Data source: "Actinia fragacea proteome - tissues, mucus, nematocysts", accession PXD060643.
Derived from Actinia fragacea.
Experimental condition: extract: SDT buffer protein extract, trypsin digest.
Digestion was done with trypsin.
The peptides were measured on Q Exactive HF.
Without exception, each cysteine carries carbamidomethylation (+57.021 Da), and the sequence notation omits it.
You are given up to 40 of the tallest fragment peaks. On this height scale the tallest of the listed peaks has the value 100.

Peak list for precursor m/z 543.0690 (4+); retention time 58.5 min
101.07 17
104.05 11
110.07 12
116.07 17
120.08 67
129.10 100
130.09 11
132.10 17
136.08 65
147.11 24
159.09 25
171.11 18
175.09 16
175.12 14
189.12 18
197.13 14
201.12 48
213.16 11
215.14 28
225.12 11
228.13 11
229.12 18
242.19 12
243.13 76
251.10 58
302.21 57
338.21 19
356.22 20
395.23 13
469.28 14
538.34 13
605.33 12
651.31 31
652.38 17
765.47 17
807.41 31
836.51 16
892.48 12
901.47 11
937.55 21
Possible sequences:
1) IKPPNLNDVQLTAINHLIR (0.90)
Mods: none
Molecular formula: C97H165N29O27
Calculated monoisotopic mass: 2168.2430 Da
Error: +1.8 ppm
Explained intensity: 16%
Observed mass: 2168.247 Da
What each peak is:
* 101.07 = imm. Q
* 110.07 = imm. H
* 175.12 = y1
* 242.19 = b2
* 469.28 = y8 2+
* 538.34 = y4
* 652.38 = y5
* 765.47 = y6
* 836.51 = y7
* 892.48 = b8
* 937.55 = y8